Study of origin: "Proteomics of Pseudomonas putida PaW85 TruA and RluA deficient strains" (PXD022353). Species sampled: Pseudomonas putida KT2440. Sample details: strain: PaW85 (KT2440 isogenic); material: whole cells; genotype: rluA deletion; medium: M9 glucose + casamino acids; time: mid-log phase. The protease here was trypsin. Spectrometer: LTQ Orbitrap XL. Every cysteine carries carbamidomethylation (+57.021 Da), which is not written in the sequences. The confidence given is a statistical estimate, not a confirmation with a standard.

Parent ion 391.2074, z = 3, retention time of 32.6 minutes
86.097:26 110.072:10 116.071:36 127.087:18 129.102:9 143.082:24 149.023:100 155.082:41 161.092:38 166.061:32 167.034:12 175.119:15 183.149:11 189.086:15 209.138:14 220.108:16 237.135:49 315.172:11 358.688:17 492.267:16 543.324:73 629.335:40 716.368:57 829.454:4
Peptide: STGPISPDNKR
Reliability: near certain
Lower-ranked matches: none in contention
Molecular formula: C48H82N16O18; Calculated mass: 1170.5993 Da; Precursor mass error: +0.9 ppm; Bonds covered: 5 of 10; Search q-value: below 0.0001; Taxon: Pseudomonas putida; Precursor neutral mass: 1170.600 Da; Residues the ladder does not order: S1-T2, G3-P4, P7-K10
Annotated peaks: {"y6": 716.37, "y5": 629.34, "a2": 161.09, "Imm-L/I": 86.10, "y6²⁺": 358.69, "y9²⁺": 492.27, "b2": 189.09, "y1": 175.12, "y5²⁺": 315.17, "y7": 829.45}